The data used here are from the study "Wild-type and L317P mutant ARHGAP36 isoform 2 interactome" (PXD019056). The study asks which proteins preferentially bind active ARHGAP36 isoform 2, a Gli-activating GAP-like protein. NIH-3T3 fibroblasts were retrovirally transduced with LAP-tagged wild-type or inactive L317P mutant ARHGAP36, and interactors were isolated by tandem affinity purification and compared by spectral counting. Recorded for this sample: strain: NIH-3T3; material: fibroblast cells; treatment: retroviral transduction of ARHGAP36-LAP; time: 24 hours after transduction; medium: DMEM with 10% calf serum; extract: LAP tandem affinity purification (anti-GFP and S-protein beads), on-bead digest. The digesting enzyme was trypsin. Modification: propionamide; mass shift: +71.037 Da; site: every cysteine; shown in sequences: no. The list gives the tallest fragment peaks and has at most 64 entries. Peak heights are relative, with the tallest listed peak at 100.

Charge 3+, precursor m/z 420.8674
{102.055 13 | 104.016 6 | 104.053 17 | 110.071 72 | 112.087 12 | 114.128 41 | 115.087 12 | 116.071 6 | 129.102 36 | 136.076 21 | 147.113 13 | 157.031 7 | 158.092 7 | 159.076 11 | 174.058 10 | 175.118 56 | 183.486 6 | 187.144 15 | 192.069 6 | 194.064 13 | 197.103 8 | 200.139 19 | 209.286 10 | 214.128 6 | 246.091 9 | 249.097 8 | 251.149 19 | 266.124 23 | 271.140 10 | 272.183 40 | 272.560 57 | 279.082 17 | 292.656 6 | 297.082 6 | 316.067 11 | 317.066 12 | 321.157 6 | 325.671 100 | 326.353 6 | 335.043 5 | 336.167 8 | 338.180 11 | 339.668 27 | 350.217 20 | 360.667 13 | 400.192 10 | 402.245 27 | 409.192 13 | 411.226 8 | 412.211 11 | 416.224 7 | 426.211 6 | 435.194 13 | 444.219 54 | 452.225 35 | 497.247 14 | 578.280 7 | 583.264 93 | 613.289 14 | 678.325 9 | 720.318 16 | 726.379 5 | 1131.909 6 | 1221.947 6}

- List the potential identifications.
  GRETPHMNYR
Confidence in the match: high, 99%

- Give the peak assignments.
  583.264 (y4); 110.071 (H immonium); 175.118 (y1); 444.219 (b4); 452.225 (y3); 339.668 (b6++); 136.076 (Y immonium); 104.053 (M immonium); 720.318 (y5); 409.192 (y6++); 435.194 (y3-NH3); 102.055 (E immonium); 360.667 (y5++); 112.087 (R-NH3 immonium); 338.180 (y2); 271.140 (b5++); 678.325 (b6); 246.091 (internal MN); 336.167 (internal TPH); 197.103 (b2-NH3); 416.224 (a4); 158.092 (y1-NH3); 214.128 (b2); 321.157 (y2-NH3); 426.211 (b4-H2O)

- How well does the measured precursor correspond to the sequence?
  m/z calculated: 420.8683. Resulting error: -2.0 ppm.

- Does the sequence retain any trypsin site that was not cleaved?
  1, C-terminal to R2.

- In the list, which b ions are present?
  b2, b4, b5 and b6.